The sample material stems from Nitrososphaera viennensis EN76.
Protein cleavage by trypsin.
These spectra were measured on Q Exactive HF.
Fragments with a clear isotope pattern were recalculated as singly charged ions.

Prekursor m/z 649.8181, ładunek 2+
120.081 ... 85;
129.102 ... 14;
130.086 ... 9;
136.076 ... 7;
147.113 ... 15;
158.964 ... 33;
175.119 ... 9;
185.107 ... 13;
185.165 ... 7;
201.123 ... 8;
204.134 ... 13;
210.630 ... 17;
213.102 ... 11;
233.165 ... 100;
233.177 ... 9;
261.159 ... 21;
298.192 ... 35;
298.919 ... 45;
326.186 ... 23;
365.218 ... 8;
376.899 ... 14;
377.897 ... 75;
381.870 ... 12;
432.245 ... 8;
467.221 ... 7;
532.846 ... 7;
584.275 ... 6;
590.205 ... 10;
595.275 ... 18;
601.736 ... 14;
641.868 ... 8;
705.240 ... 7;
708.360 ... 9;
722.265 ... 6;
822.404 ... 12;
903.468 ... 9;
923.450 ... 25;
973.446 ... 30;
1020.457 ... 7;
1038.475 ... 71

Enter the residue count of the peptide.
11 residues.

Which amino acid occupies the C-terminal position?
Lysine (K).

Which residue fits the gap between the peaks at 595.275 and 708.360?
The observed gap, 113.085, agrees with the residue mass of leucine or isoleucine (L/I), 113.084.

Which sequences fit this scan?
FIDTNIM[+31.9898]DIGK
Match probability: 0.90
Lower-ranked matches: none found

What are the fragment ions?
147.11 -> y1; 204.13 -> y2; 432.25 -> y4; 595.28 -> y5; 708.36 -> y6; 822.40 -> y7; 923.45 -> y8; 1038.48 -> y9; 261.16 -> b2; 129.10 -> y1-H2O; 130.09 -> y1-NH3; 1020.46 -> y9-H2O; 233.17 -> a2; 120.08 -> immonium F

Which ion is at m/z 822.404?
m/z 822.404 is assigned as y7, that is, the last 7 residues (NIMDIGK), charge 1+.

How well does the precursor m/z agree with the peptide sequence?
Against the calculated m/z of 649.8185, the error is -0.6 ppm.

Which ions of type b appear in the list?
b2.

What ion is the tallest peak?
The m/z 233.165 peak is a2, meaning the first 2 residues (FI), charge 1+, minus CO.